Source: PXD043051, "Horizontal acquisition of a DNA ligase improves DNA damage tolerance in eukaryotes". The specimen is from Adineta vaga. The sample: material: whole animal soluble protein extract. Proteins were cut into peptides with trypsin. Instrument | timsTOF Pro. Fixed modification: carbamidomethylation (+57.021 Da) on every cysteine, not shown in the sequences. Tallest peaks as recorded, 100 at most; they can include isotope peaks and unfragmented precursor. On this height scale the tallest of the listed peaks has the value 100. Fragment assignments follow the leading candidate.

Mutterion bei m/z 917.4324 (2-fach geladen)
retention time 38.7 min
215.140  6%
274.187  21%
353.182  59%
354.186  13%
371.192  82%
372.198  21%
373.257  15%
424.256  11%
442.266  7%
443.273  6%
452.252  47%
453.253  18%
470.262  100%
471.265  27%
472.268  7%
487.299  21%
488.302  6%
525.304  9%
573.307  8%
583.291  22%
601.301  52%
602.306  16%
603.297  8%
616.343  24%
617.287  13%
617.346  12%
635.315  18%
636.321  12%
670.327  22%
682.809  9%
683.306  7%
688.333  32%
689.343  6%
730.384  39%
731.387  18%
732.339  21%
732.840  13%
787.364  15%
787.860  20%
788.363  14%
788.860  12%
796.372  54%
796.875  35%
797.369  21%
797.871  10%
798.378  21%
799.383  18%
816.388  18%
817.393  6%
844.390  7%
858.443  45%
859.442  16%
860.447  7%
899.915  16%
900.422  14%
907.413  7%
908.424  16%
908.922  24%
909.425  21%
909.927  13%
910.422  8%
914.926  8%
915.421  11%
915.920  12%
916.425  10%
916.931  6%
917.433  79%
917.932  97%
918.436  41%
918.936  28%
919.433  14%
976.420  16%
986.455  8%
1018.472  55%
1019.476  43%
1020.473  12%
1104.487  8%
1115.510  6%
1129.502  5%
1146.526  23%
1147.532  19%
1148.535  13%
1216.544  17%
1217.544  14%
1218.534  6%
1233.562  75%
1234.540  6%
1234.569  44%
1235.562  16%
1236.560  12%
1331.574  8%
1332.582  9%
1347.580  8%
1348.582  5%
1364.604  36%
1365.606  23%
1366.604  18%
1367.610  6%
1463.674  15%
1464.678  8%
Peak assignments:
274.187  y2
373.257  y3
487.299  y4
616.343  y5
730.384  y6
858.443  y7
1018.472  y8
1146.526  y9
1233.562  y10
617.287  y10^2+
1364.604  y11
682.809  y11^2+
1463.674  y12
732.339  y12^2+
796.372  y13^2+
371.192  b3
470.262  b4
601.301  b5
688.333  b6
816.388  b7
976.420  b8
1104.487  b9
1347.580  b11
1129.502  y9-NH3
1216.544  y10-NH3
787.364  y13-H2O^2+
787.860  y13-NH3^2+
844.390  y14-NH3^2+
353.182  b3-H2O
452.252  b4-H2O
583.291  b5-H2O
670.327  b6-H2O
798.378  b7-H2O
215.140  a2
442.266  a4
573.307  a5
908.424  precursor-H2O^2+
908.922  precursor-NH3^2+
917.433  precursor^2+
354.186  b3-H2O isotope
372.198  b3 isotope
453.253  b4-H2O isotope
471.265  b4 isotope
472.268  b4 2nd isotope
488.302  y4 isotope
602.306  b5 isotope
617.346  y5 isotope
683.306  y11^2+ isotope
689.343  b6 isotope
731.387  y6 isotope
732.840  y12^2+ isotope
788.363  y13-NH3^2+ isotope
788.860  y13-NH3^2+ 2nd isotope
796.875  y13^2+ isotope
799.383  b7-H2O isotope
817.393  b7 isotope
859.442  y7 isotope
860.447  y7 2nd isotope
909.425  precursor-NH3^2+ isotope
909.927  precursor-NH3^2+ 2nd isotope
910.422  precursor-NH3^2+ 3rd isotope
917.932  precursor^2+ isotope
918.436  precursor^2+ 2nd isotope
918.936  precursor^2+ 3rd isotope
1019.476  y8 isotope
1020.473  y8 2nd isotope
1147.532  y9 isotope
1148.535  y9 2nd isotope
1217.544  y10-NH3 isotope
1234.569  y10 isotope
1348.582  b11 isotope
1365.606  y11 isotope
1366.604  y11 2nd isotope
1367.610  y11 3rd isotope
1464.678  y12 isotope
Interpretation: EIQVMSQCQNENVVR (confidence 99%)
Formula: C73H124N24O27S2; Matched intensity: 87%; Bond coverage: 12 of 14; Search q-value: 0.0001; Observed mass: 1832.850 Da; Order not fixed by the main ion series: E1-I2, V14-R15